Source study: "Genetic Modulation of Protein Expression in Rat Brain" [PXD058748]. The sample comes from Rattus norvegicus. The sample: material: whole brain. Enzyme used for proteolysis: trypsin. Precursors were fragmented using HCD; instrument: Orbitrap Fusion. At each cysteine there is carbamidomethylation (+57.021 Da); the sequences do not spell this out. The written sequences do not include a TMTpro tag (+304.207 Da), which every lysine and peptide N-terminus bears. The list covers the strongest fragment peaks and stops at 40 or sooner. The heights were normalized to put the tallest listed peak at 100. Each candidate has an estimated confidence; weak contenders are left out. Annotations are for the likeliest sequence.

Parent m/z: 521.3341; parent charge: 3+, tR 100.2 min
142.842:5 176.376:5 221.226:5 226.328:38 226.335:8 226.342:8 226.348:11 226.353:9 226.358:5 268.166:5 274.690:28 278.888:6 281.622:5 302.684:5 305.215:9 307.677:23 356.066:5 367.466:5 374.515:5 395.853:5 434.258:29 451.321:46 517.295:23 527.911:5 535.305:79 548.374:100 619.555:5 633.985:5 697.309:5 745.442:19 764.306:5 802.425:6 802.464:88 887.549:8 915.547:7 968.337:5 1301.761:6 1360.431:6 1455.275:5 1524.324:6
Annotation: 451.32: y1 | 548.37: y2 | 274.69: y2++ | 434.26: b1 | 535.31: b2 | 745.44: b4 | 802.46: b5 | 915.55: b6 | 517.30: b2-H2O | 887.55: a6 | 268.17: int. PIG | 305.22: cleaved tag
Matches:
* ETPIGLVPK	99%
PTMs: only the fixed ones | Cleavages seen: 7 of 8 | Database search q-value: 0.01 | Observed mass: 1560.980 Da